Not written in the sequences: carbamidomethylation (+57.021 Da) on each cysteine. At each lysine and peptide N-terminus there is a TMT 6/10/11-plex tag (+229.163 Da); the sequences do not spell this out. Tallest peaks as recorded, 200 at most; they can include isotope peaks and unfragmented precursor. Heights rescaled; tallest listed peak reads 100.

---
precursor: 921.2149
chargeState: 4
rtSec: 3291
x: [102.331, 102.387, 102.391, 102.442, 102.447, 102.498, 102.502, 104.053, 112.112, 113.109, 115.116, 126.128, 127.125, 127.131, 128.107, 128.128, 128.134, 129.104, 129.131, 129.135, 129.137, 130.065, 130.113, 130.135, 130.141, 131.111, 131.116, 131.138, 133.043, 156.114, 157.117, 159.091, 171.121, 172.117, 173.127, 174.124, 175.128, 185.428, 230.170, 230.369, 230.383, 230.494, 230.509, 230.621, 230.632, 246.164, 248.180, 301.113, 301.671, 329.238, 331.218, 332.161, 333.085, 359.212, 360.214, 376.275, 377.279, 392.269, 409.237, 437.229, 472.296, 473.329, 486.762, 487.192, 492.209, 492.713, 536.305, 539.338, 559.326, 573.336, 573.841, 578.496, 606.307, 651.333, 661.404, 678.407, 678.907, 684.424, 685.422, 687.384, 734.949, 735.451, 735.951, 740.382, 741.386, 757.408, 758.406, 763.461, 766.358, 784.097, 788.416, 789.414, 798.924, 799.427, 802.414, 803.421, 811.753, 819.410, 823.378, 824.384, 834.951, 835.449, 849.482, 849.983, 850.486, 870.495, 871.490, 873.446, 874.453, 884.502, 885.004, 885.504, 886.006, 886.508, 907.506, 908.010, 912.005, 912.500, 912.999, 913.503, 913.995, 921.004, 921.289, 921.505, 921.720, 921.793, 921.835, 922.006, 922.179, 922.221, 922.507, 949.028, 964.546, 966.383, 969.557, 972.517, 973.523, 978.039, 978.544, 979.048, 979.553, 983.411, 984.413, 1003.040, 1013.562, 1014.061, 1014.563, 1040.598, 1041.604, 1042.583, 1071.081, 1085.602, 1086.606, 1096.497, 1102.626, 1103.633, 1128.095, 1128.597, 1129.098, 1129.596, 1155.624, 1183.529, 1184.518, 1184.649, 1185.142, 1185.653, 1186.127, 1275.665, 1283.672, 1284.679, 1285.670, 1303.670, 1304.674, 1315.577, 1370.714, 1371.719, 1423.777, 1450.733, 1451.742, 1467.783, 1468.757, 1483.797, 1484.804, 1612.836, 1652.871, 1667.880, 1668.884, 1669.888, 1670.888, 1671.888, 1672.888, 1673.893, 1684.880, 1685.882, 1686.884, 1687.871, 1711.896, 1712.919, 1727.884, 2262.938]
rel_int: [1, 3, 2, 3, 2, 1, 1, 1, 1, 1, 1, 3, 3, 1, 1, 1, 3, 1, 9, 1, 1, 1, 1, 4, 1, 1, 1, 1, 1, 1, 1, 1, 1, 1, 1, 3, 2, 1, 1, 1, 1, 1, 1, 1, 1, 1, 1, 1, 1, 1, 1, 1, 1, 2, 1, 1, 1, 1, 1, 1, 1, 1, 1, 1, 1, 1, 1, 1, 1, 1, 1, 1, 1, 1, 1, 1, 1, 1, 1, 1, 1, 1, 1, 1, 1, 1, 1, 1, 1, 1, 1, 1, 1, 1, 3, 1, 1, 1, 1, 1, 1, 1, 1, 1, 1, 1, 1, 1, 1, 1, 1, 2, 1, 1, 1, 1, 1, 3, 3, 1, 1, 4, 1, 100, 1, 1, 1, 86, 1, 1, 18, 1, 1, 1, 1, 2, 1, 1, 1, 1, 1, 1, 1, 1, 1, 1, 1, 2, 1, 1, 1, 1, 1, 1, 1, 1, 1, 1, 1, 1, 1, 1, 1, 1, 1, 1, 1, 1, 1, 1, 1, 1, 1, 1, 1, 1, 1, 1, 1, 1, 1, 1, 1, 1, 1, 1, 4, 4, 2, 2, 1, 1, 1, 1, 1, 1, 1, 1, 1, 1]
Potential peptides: {"SLGWDKPIIGGDAWAGGDLMSLCGDDCK": "99%"}
Elemental formula: C152[13C]12H256N37[15N]3O49S3
Matched intensity: 14%
Bonds covered: 19 of 27
Protein match: ABC transporter substrate-binding protein (DQK91_13695, A0A6P1ZF97)
Residues: 243-270
Taxon: Oceanidesulfovibrio marinus
Peptide ends: one end was not made by the enzyme
Order not shown by the fragments: S1-D5, P7-I8, G11-D12, G16-D18
Assigned peaks: 376.275 [y1 +K] | 536.305 [y2 +C] | 651.333 [y3 +D] | 766.358 [y4 +D] | 823.378 [y5 +G] | 983.411 [y6 +C] | 492.209 [y6++] | 1096.497 [y7 +L] | 1183.529 [y8 +S] | 788.416 [b5] | 573.336 [b6++ +K] | 678.407 [b8++ +PI] | 734.949 [b9++ +I] | 763.461 [b10++ +G] | 849.482 [b12++ +GD] | 885.004 [b13++ +A] | 978.039 [b14++ +W] | 1013.562 [b15++ +A] | 1128.095 [b18++ +GGD] | 1184.649 [b19++ +L] | 966.383 [y6-NH3] | 1284.679 [b21-H2O++] | 104.053 [immonium M] | 133.043 [immonium C(cam)] | 159.091 [immonium W] | 230.170 [cleaved tag] | 126.128 [reporter] | 127.125 [reporter] | 127.131 [reporter] | 128.128 [reporter] | 128.134 [reporter] | 129.131 [reporter] | 129.135 [reporter] | 129.137 [reporter] | 130.135 [reporter] | 130.141 [reporter] | 131.138 [reporter] | 377.279 [y1 13C] | 492.713 [y6++ 13C] | 573.841 [b6++ 13C] | 678.907 [b8++ 13C] | 735.451 [b9++ 13C] | 735.951 [b9++ 13C2] | 824.384 [y5 13C] | 849.983 [b12++ 13C] | 850.486 [b12++ 13C2] | 885.504 [b13++ 13C] | 886.006 [b13++ 13C2] | 886.508 [b13++ 13C3] | 978.544 [b14++ 13C] | 979.048 [b14++ 13C2] | 979.553 [b14++ 13C3] | 984.413 [y6 13C] | 1014.061 [b15++ 13C] | 1014.563 [b15++ 13C2] | 1128.597 [b18++ 13C] | 1129.098 [b18++ 13C2] | 1129.596 [b18++ 13C3] | 1185.142 [b19++ 13C] | 1185.653 [b19++ 13C2]

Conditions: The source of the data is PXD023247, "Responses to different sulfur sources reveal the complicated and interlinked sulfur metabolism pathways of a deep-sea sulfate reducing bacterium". Taxonomy: Oceanidesulfovibrio marinus. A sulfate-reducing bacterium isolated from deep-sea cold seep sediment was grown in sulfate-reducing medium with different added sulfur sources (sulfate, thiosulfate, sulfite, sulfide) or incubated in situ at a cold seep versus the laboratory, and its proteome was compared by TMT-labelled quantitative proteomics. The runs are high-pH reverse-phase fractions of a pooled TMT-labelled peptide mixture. Sample conditions: run type: fraction series; strain: CS1; material: cells. Protease used: trypsin. The measurements used Q Exactive Plus as the mass spectrometer and HCD for fragmentation.